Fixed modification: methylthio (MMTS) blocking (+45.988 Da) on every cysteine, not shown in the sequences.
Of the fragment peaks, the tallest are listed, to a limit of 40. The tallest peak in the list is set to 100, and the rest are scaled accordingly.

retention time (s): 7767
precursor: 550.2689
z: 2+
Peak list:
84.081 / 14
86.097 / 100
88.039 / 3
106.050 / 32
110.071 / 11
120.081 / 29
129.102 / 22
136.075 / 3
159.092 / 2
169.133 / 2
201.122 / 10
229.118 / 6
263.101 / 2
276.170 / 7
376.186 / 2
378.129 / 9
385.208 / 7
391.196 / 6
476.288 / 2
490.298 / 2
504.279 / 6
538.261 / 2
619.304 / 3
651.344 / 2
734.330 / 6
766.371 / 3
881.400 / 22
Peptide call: FKDIFDDLS, secure, 99%
Modifications: none | Molecular formula: C51H74N10O17 | Calculated monoisotopic mass: 1098.5233 Da | Precursor mass error: -0.1 ppm | Explained intensity: 81% | Cleavages seen: 7 of 8 | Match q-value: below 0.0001 | From protein: Protein DOA1 (DOA1, P36037) | Measured neutral mass: 1098.523 Da | Stretches of unproven order: F1-K2
Fragment assignments: 86.097 is imm(L/I), 106.050 is y1, 120.081 is imm(F), 881.400 is b7, 84.081 is imm(K-NH3), 201.122 is y2-H2O, 378.129 is internal FDD, 276.170 is b2, 391.196 is b3, 504.279 is b4, 229.118 is internal DI, 88.039 is y1-H2O, 766.371 is b6, 263.101 is internal FD, 476.288 is a4, 651.344 is b5, 376.186 is internal DIF

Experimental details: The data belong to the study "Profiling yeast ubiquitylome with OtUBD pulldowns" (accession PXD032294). The specimen is from Saccharomyces cerevisiae. Sample details: material: whole cell lysate, affinity pulldown eluate; medium: YPD; time: mid-exponential phase. Proteolytic enzyme: trypsin. Instrument: Q Exactive.